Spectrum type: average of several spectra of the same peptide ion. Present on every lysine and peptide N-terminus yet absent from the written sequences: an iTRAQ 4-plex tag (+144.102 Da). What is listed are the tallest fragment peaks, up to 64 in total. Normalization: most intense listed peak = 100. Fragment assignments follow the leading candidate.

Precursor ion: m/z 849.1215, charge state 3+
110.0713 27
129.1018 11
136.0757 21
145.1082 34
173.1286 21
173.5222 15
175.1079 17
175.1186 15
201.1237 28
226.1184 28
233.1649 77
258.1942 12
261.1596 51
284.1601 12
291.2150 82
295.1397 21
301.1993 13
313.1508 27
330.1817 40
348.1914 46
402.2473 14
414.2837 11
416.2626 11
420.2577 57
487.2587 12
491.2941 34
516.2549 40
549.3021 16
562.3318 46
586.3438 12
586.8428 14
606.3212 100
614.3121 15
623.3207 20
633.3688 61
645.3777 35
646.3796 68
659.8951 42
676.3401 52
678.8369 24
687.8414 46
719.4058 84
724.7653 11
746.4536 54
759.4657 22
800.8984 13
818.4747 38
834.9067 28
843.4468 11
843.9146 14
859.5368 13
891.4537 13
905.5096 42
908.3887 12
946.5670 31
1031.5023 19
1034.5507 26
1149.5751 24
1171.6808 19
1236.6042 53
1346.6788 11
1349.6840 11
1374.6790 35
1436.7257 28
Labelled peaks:
  145.11 tag ion
  291.22 y1
  295.14 internal PQS-H2O
  313.15 internal PQS
  402.25 y2-H2O
  420.26 y2
  491.29 y3
  516.25 b7++
  562.33 y4
  586.34 y10++
  586.84 y10++ 13C
  614.31 b9-H2O++
  623.32 b9++
  633.37 y5
  678.84 b10-H2O++
  687.84 b10++
  746.45 y6
  834.91 b13-H2O++
  843.45 precursor-NH3+++
  843.91 b13++
  859.54 y7
  891.45 b14-H2O++
  946.57 y8
  1031.50 b7
  1171.68 y10
  1346.68 a10
  1374.68 b10
What it could be:
1) VWSRNEDITEPQSILAAAEK	99%
Modified residues: only the fixed ones | Order not shown by the fragments: V1-D7, I8-T9, P11-Q12

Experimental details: The sample was obtained from Plasmodium falciparum. Peptides were fragmented with HCD.